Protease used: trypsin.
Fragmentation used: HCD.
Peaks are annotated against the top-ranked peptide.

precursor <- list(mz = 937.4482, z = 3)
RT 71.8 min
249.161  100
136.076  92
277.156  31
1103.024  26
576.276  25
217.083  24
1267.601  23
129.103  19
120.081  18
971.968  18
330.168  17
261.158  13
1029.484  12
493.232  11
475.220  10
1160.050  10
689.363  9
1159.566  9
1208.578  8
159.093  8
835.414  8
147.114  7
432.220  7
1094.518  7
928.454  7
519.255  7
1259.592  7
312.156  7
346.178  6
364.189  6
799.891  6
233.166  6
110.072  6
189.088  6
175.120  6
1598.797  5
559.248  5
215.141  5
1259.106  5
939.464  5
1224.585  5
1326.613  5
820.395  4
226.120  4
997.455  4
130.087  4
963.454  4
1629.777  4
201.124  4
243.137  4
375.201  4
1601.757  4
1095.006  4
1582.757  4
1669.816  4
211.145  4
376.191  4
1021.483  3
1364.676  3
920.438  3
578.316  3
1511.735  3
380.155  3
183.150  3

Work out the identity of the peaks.
m/z 147.114: y1 +K
m/z 261.158: y2 +N
m/z 375.201: y3 +N
m/z 432.220: y4 +G
m/z 519.255: y5 +S
m/z 576.276: y6 +G
m/z 689.363: y7 +I
m/z 820.395: y8 +M
m/z 1208.578: y11 +PQY
m/z 1364.676: y12 +R
m/z 1511.735: y13 +F
m/z 1598.797: y14 +S
m/z 799.891: y14 2+
m/z 1669.816: y15 +A
m/z 835.414: y15 2+
m/z 928.454: y16 2+ +W
m/z 971.968: y17 2+ +S
m/z 1029.484: y18 2+ +D
m/z 1103.024: y19 2+ +F
m/z 1159.566: y20 2+ +I
m/z 1267.601: y22 2+ +SE
m/z 277.156: b2 +YI
m/z 364.189: b3 +S
m/z 493.232: b4 +E
m/z 129.103: y1-H2O
m/z 130.087: y1-NH3
m/z 559.248: y6-NH3
m/z 963.454: y17-NH3 2+
m/z 1094.518: y19-NH3 2+
m/z 346.178: b3-H2O
m/z 475.220: b4-H2O
m/z 249.161: a2
m/z 189.088: int(SE-CO)
m/z 201.124: int(IS)
m/z 215.141: int(EI-CO)
m/z 217.083: int(SE)
m/z 226.120: int(PQ)
m/z 243.137: int(EI)
m/z 312.156: int(ISE-H2O)
m/z 330.168: int(ISE)
m/z 376.191: int(IFD)
m/z 120.081: immonium F
m/z 136.076: immonium Y
m/z 159.093: immonium W

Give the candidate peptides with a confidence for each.
1) YISEIFDSWASFRPQYMIGSGNNK - 99%